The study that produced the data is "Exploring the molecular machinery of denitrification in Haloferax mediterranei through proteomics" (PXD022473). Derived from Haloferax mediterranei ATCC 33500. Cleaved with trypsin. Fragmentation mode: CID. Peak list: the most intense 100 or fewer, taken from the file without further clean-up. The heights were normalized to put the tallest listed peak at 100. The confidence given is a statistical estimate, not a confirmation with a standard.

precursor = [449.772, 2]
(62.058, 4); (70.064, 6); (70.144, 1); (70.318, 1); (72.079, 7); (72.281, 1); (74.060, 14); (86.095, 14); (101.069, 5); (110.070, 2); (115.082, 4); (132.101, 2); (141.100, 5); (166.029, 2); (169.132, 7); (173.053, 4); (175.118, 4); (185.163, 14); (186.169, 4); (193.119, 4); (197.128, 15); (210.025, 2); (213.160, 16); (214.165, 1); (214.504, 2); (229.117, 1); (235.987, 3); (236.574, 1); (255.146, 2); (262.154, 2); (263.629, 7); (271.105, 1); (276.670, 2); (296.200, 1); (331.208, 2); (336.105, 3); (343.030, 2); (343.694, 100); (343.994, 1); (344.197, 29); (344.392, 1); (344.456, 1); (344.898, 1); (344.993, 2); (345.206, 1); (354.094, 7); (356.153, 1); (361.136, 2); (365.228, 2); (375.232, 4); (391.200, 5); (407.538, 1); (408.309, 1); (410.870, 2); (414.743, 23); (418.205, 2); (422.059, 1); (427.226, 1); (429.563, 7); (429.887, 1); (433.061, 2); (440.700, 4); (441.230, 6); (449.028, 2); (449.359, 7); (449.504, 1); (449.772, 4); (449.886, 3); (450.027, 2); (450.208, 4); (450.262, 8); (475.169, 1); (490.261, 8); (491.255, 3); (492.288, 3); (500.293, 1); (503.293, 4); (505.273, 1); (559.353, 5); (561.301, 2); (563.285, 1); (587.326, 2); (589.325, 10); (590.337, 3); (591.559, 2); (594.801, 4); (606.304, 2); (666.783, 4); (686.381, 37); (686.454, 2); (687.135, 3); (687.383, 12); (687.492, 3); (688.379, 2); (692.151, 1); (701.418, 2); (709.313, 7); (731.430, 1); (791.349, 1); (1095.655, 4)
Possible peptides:
1) LVPVVESR [99%]
Modifications: none | Elemental formula: C40H71N11O12 | Monoisotopic mass: 897.5284 Da | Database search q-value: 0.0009 | Organism: Haloferax mediterranei | Neutral mass: 897.529 Da
Assigned peaks: 70.064 imm. P, 72.079 imm. V, 86.095 imm. L/I, 169.132 int(VP-CO), 175.118 y1, 185.163 a2, 197.128 int(VP), 213.160 b2, 214.165 b2 iso1, 229.117 int(VE), 262.154 y2, 343.694 y6^2, 344.197 y6^2 iso1, 391.200 y3, 449.772 prec^2, 490.261 y4, 589.325 y5, 686.381 y6, 687.383 y6 iso1